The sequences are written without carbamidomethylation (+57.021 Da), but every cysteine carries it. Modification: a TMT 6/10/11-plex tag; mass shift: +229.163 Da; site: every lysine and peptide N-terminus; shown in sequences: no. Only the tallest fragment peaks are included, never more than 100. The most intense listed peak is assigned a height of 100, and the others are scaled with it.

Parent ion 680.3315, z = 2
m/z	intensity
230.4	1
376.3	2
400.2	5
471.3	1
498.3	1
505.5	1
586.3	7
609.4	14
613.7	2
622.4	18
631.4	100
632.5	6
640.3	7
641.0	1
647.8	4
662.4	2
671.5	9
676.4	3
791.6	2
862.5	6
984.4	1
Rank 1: TS[Phospho]ADGNEK (prob. 0.65); alternatively T[Phospho]SADGNEK (prob. 0.35)
Protein match: 14-3-3 protein gamma (Ywhag, P61982); Position in protein: 70-77; Measured neutral mass: 1358.648 Da
Explained peaks, assuming the first:
precursor-98^2	631.4
precursor-18^2	671.5
b4-98	586.3
y6	862.5
b2-98	400.2
y4	676.4
y1	376.3
b2	498.3
b3-98	471.3
b7	984.4

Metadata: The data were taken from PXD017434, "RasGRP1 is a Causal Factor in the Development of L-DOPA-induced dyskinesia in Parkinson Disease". The origin of the sample is Mus musculus. Experimental condition: material: striatum; treatment: L-DOPA; extract: phosphopeptide enrichment (Fe-NTA). The protein sample was treated with trypsin for digestion. Instrument: Orbitrap Fusion (fragmentation by CID). Fragment m/z values are accurate only to about 0.5.